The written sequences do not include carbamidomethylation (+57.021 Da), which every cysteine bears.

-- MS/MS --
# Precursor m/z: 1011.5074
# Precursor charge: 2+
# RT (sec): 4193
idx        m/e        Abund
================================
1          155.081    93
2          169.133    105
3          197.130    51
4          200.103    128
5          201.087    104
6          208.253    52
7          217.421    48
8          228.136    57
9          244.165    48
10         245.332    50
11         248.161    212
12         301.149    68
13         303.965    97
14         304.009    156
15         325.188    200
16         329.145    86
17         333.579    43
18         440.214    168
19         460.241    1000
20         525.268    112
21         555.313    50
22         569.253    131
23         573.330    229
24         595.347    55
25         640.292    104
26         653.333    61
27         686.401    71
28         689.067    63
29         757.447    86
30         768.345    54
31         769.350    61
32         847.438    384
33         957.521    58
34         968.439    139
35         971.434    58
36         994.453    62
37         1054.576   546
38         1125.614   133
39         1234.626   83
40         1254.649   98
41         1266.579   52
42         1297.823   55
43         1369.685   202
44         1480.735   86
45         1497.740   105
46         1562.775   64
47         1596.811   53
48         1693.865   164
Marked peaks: y2 +TK (248.161) | y4 +PD (460.241) | y5 +L (573.330) | y6 +L (686.401) | y7 +A (757.447) | y9 +AE (957.521) | y10 +P (1054.576) | y11 +A (1125.614) | y12 +E (1254.649) | y13 +D (1369.685) | y14 +Q (1497.740) | y15 +V (1596.811) | y16 +P (1693.865) | y16²⁺ (847.438) | b3 +GAA (200.103) | b4 +E (329.145) | b6 +PV (525.268) | b7 +Q (653.333) | b8 +D (768.345) | b10 +EA (968.439) | b16 (1562.775) | y5-H2O (555.313) | y14-NH3 (1480.735) | a4 (301.149) | int(PV-CO) (169.133) | int(PV) (197.130) | int(AE) (201.087) | int(VQ) (228.136) | int(PVQ) (325.188) | int(PVQD) (440.214) | int(PVQDE) (569.253) | int(PAEALL) (595.347) | int(PVQDEA) (640.292)
Top candidate: GAAEPVQDEAPAEALLPDTK, confident, 99%
PTMs: none | Molecular formula: C87H140N22O33 | Calculated monoisotopic mass: 2020.9953 Da | Bond coverage: 14 of 19 | Measured neutral mass: 2021.000 Da

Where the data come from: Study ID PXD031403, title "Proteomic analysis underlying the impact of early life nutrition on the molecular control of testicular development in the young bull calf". The origin of the sample is Bos taurus. The sample: material: testes parenchyma. The proteins were cleaved with trypsin. Instrument: Q Exactive, HCD.